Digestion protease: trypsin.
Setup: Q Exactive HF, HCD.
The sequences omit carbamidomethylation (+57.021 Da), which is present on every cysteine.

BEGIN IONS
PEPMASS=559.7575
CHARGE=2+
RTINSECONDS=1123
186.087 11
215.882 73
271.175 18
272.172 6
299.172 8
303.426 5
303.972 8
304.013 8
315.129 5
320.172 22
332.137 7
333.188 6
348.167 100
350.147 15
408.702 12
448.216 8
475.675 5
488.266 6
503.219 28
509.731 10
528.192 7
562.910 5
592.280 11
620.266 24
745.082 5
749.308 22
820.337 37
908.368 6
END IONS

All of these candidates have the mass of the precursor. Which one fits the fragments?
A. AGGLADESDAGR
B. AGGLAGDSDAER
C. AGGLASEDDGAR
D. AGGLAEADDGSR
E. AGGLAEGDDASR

E

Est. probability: 99%
Peak annotations: 333.188 -> y3+ | 448.216 -> y4+ | 620.266 -> y6+ | 749.308 -> y7+ | 820.337 -> y8+ | 186.087 -> b3+ | 299.172 -> b4+ | 271.175 -> a4+